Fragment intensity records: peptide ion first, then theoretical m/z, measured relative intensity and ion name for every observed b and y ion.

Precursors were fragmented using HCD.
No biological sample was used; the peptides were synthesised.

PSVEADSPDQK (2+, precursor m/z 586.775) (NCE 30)
147.11:23 y_1
185.09:94 b_2
275.17:57 y_2
284.16:34 b_3
390.20:7 y_3
413.20:38 b_4
484.24:20 b_5
487.25:46 y_4
574.28:70 y_5
599.27:31 b_6
686.30:17 b_7
689.31:34 y_6
760.35:79 y_7
889.39:100 y_8
898.38:29 b_9
988.46:80 y_9
1075.49:99 y_10

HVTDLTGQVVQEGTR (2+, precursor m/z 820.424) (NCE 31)
175.12:5 y_1
237.13:93 b_2
333.19:10 y_3
338.18:7 b_3
453.21:18 b_4
462.23:5 y_4
566.29:16 b_5
590.29:9 y_5
667.34:7 b_6
689.36:10 y_6
724.36:2 b_7
751.89:1 y_14 2+
788.43:9 y_7
852.42:5 b_8
916.48:6 y_8
951.49:6 b_9
973.51:32 y_9
1050.56:6 b_10
1074.55:37 y_10
1178.62:1 b_11
1187.64:19 y_11
1302.66:16 y_12
1307.66:2 b_12
1403.71:100 y_13
1502.78:12 y_14

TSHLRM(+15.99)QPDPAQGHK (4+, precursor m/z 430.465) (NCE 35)
147.11:14 y_1
189.09:7 b_2
284.17:20 y_2
319.17:34 y_6 2+
326.15:12 b_3
341.19:13 y_3
371.69:5 b_6 2+
435.72:56 b_7 2+
460.22:6 b_12 3+
469.25:26 y_4
540.29:20 y_5
541.76:100 b_9 2+
590.28:9 b_10 2+
637.34:20 y_6

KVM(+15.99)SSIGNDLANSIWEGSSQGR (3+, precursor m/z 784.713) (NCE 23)
175.12:15 y_1
232.14:14 y_2
447.23:9 y_4
453.71:22 y_8 2+
474.73:13 b_9 2+
531.27:10 b_10 2+
591.28:54 y_6
662.35:12 b_6
667.32:34 b_13 2+
720.33:46 y_7
723.87:8 b_14 2+
816.91:15 b_15 2+
881.43:15 b_16 2+
906.41:100 y_8
948.45:15 b_9
1019.49:16 y_9
1061.53:16 b_10
1106.52:18 y_10
1220.57:14 y_11
1446.73:10 b_14

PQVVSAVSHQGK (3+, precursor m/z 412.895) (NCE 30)
147.11:6 y_1
204.13:9 y_2
226.12:65 b_2
235.13:12 y_4 2+
278.65:22 y_5 2+
325.19:38 b_3
328.18:14 y_6 2+
332.19:26 y_3
363.70:7 y_7 2+
407.21:35 y_8 2+
424.26:21 b_4
453.25:2 b_9 2+
456.75:13 y_9 2+
469.25:31 y_4
506.28:10 y_10 2+
511.29:13 b_5
517.27:2 b_10 2+
545.79:2 b_11 2+
556.28:100 y_5
570.31:4 y_11 2+
582.32:21 b_6
655.35:28 y_6
681.39:3 b_7
726.39:15 y_7
813.42:46 y_8
912.49:14 y_9
1011.56:2 y_10

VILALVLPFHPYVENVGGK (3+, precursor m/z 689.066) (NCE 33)
147.11:5 y_1
204.13:9 y_2
213.16:100 b_2
261.16:20 y_3
326.24:37 b_3
360.22:5 y_4
397.28:50 b_4
474.27:7 y_5
481.75:5 y_9 2+
510.36:12 b_5
550.28:21 y_10 2+
603.31:8 y_6
609.43:3 b_6
623.81:3 y_11 2+
672.34:70 y_12 2+
728.88:39 y_13 2+
778.42:18 y_14 2+
834.96:15 y_15 2+
865.44:5 y_8
870.48:17 y_16 2+
927.02:13 y_17 2+
962.49:79 y_9
1099.55:9 y_10
1246.62:4 y_11
1343.67:36 y_12
1456.76:5 y_13
1555.83:1 y_14

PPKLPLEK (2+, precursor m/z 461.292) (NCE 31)
147.11:34 y_1
195.11:5 b_2
267.18:4 b_5 2+
276.16:12 y_2
323.21:10 b_3
323.72:3 b_6 2+
364.24:5 y_6 2+
388.24:5 b_7 2+
389.24:4 y_3
412.77:100 y_7 2+
436.29:12 b_4
486.29:59 y_4
533.34:2 b_5
599.38:28 y_5
646.43:10 b_6
727.47:20 y_6
775.47:17 b_7
824.52:64 y_7

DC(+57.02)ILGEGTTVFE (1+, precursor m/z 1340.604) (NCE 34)
276.06:84 b_2
295.13:22 y_2
389.15:100 b_3
502.23:38 b_4
559.25:24 b_5
688.30:36 b_6
745.32:13 b_7
846.37:5 b_8

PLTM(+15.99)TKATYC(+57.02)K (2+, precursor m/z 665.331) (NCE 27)
147.11:15 y_1
211.14:45 b_2
307.14:49 y_2
312.19:13 b_3
470.21:17 y_3
560.26:100 y_9 2+
592.28:14 b_10 2+
616.80:37 y_10 2+
642.29:19 y_5
871.43:15 y_7
1018.47:21 y_8
1119.52:45 y_9

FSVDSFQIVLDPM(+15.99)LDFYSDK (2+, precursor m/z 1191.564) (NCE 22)
147.11:6 y_1
262.14:5 y_2
349.17:18 y_3
449.20:8 b_4
512.24:11 y_4
659.30:9 y_5
774.33:13 y_6
811.36:20 b_7
924.45:42 b_8
1023.51:33 b_9
1131.50:100 y_9
1136.60:21 b_10
1246.53:81 y_10
1251.63:34 b_11
1359.61:74 y_11
1458.68:75 y_12
1571.77:22 y_13
1699.82:11 y_14

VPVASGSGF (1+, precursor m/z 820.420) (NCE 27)
166.09:3 y_1
197.13:50 b_2
223.11:6 y_2
296.20:36 b_3
310.14:9 y_3
367.16:9 y_4
367.23:100 b_4
454.19:34 y_5
454.27:63 b_5
511.29:40 b_6
525.23:96 y_6
598.32:57 b_7
624.30:10 y_7
655.34:37 b_8
721.35:98 y_8